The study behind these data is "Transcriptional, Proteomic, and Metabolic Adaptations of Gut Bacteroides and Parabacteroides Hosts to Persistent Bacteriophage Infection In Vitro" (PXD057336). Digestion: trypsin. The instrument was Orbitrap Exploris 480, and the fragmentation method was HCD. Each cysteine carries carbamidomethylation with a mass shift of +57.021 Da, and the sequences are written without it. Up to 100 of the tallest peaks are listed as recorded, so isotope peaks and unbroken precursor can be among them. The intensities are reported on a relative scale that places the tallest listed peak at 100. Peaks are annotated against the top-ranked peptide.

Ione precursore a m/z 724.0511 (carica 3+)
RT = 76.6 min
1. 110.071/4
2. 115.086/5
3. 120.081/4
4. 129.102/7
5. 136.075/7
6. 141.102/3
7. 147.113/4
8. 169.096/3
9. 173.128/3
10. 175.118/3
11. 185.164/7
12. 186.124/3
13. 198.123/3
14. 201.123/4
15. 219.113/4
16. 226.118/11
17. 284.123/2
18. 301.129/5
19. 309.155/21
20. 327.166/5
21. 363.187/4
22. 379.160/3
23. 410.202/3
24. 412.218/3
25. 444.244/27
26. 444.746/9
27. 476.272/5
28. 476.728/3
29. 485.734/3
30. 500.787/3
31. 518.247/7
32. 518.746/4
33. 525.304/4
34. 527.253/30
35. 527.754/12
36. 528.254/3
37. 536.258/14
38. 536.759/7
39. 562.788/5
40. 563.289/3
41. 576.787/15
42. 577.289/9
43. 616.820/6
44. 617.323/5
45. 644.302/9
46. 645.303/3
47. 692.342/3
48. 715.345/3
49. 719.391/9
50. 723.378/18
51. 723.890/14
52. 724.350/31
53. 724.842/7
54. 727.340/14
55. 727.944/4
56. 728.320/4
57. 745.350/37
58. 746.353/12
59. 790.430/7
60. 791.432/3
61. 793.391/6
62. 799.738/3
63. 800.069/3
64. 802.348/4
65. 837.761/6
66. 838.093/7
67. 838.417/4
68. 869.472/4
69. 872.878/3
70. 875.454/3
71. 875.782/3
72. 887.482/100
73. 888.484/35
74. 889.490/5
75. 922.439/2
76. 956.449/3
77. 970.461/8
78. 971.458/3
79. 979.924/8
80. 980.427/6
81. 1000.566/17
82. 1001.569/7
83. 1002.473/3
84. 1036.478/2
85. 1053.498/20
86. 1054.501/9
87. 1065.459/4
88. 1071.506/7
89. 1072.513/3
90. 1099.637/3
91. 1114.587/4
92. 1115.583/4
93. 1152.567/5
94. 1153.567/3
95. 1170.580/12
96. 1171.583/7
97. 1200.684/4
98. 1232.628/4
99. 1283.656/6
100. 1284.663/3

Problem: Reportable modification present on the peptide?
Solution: None to report.

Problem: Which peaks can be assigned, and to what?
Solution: [(110.07, "Imm-H"), (129.10, "y1-H2O"), (136.08, "Imm-Y"), (141.10, "internal PA-CO"), (147.11, "y1"), (169.10, "internal PA"), (173.13, "internal TV-CO"), (198.12, "internal PQ-CO"), (201.12, "internal TV"), (226.12, "internal PQ"), (301.13, "b2"), (309.16, "internal TPQ-H2O"), (327.17, "internal TPQ"), (363.19, "y3"), (412.22, "internal PAGSV"), (444.24, "y9++"), (444.75, "y9++ iso1"), (476.27, "y4"), (476.73, "b8-H2O++"), (485.73, "b8++"), (500.79, "y10++"), (525.30, "internal PAGSVL"), (527.25, "b9-H2O++"), (527.75, "b9-H2O++ iso1"), (528.25, "b9-H2O++ iso2"), (536.26, "b9++"), (536.76, "b9++ iso1"), (576.79, "b10-H2O++"), (577.29, "b10-H2O++ iso1"), (644.30, "b5"), (645.30, "b5 iso1"), (719.39, "y7"), (727.34, "b6-H2O"), (745.35, "b6"), (746.35, "b6 iso1"), (790.43, "y8"), (791.43, "y8 iso1"), (869.47, "y9-H2O"), (887.48, "y9"), (888.48, "y9 iso1"), (889.49, "y9 iso2"), (970.46, "b8"), (971.46, "b8 iso1"), (1000.57, "y10"), (1001.57, "y10 iso1"), (1053.50, "b9-H2O"), (1054.50, "b9-H2O iso1"), (1071.51, "b9"), (1072.51, "b9 iso1"), (1099.64, "y11"), (1152.57, "b10-H2O"), (1153.57, "b10-H2O iso1"), (1170.58, "b10"), (1171.58, "b10 iso1"), (1200.68, "y12"), (1283.66, "b11"), (1284.66, "b11 iso1")]

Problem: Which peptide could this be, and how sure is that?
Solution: HYTLETPQTVIPAGSVLSEK (prob. 99%)